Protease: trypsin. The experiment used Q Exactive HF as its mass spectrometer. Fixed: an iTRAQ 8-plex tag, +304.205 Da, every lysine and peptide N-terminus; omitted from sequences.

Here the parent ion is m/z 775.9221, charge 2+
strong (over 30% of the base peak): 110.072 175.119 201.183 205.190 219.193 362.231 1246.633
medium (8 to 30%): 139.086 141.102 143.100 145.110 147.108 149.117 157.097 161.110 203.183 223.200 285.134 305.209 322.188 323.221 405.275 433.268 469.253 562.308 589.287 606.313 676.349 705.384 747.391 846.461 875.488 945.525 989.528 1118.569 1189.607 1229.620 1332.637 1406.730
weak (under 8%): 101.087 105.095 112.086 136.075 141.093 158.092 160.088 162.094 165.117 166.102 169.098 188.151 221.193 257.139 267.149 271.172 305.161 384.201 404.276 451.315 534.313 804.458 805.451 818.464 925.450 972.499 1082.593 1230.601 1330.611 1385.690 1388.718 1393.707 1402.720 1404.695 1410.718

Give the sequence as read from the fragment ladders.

The 2+ precursor at m/z 775.9221 corresponds to a neutral mass of 1549.830 Da.

y ions, from the C-terminus, starting at water plus a proton (19.018):
y1 175.119: +156.101 = R
y2 322.188: +147.069 = F
y3 469.253: +147.065 = F
y4 606.313: +137.060 = H
y5 705.384: +99.071 = V
y6 804.458: +99.074 = V
y7 875.488: +71.030 = A
y8 989.528: +114.040 = N
y9 1118.569: +129.041 = E
y10 1189.607: +71.038 = A
From: last y ion; to: whole peptide (MH+); difference: 361.23 = G with the terminal +304.21

We read the b series from the N-terminus, starting from a proton (1.007):
b1 362.231: +361.224 = G with the terminal +304.21
b2 433.268: +71.037 = A
b3 562.308: +129.040 = E
b4 676.349: +114.041 = N
b5 747.391: +71.042 = A
b6 846.461: +99.070 = V
b7 945.525: +99.064 = V
b8 1082.593: +137.068 = H
MH+ less water exceeds the last b ion by 450.23, corresponding to an unassigned stretch

The peptide that matches is GAENAVVHFFR, with a calculated mass of 1549.831 Da.

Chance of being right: 0.99
Annotation: 175.12 y1 +R | 322.19 y2 +F | 469.25 y3 +F | 606.31 y4 +H | 705.38 y5 +V | 804.46 y6 +V | 875.49 y7 +A | 989.53 y8 +N | 1118.57 y9 +E | 1189.61 y10 +A | 362.23 b1 +G | 433.27 b2 +A | 562.31 b3 +E | 676.35 b4 +N | 747.39 b5 +A | 846.46 b6 +V | 945.53 b7 +V | 1082.59 b8 +H | 158.09 y1-NH3 | 305.16 y2-NH3 | 589.29 y4-NH3 | 972.50 y8-NH3 | 405.28 a2 | 534.31 a3 | 818.46 a6 | 384.20 internal VHF | 110.07 imm H | 112.09 imm R-NH3 | 305.21 intact tag